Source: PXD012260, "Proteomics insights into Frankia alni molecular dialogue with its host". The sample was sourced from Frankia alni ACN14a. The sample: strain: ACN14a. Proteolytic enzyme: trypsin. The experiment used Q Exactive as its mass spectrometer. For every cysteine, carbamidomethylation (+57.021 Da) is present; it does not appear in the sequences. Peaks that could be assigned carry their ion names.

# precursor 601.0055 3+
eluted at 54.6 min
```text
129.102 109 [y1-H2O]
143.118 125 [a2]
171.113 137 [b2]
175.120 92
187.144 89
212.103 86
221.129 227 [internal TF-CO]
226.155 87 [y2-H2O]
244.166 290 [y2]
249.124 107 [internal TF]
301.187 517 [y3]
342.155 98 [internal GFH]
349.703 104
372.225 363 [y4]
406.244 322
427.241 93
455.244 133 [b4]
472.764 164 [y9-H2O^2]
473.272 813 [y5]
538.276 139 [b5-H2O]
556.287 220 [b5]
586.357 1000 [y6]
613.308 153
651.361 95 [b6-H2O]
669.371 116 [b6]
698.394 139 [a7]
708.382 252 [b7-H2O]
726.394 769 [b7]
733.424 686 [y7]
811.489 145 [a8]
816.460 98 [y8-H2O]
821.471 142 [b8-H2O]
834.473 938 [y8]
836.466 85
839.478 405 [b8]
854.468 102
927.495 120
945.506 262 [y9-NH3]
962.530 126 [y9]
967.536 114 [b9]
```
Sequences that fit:
1) IGFHTLGLQTFLTAGPK | 0.99
Chemical formula: C85H133N21O22
Calculated monoisotopic mass: 1799.9934 Da
Precursor mass error: +0.7 ppm
Explained intensity: 88%
Bond coverage: 13 of 16
Protein: Ribosome-binding ATPase YchF (ychF, Q0RCR2)
Observed mass: 1799.995 Da